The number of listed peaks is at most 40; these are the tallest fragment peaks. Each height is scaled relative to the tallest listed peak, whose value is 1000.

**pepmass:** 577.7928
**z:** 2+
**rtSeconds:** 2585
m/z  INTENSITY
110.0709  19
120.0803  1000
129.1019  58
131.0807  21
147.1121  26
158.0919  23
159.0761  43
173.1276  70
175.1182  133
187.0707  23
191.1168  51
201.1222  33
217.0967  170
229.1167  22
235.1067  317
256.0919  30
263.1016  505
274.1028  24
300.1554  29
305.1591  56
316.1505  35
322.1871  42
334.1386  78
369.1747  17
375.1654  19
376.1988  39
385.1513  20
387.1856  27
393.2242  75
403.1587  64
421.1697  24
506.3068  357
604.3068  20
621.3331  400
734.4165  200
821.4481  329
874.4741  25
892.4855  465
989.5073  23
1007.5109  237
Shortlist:
- FDASIDLAFR | 0.99
Theoretical neutral mass: 1153.5768 Da; Intensity explained: 93%; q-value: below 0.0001
Assignments: 175.1182 is y1, 322.1871 is y2, 393.2242 is y3, 506.3068 is y4, 621.3331 is y5, 734.4165 is y6, 821.4481 is y7, 892.4855 is y8, 1007.5109 is y9, 263.1016 is b2, 334.1386 is b3, 421.1697 is b4, 158.0919 is y1-NH3, 305.1591 is y2-NH3, 376.1988 is y3-NH3, 604.3068 is y5-NH3, 874.4741 is y8-H2O, 989.5073 is y9-H2O, 403.1587 is b4-H2O, 235.1067 is a2, 131.0807 is int(AS-CO), 159.0761 is int(AS), 173.1276 is int(SI-CO), 187.0707 is int(DA), 201.1222 is int(SI), 229.1167 is int(ID), 256.0919 is int(DAS-H2O), 274.1028 is int(DAS), 300.1554 is int(DLA), 316.1505 is int(SID), 387.1856 is int(DASI), 120.0803 is immonium F

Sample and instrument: The protein sample was treated with trypsin for digestion. Fragment spectra were generated by HCD and measured on Orbitrap Exploris 480.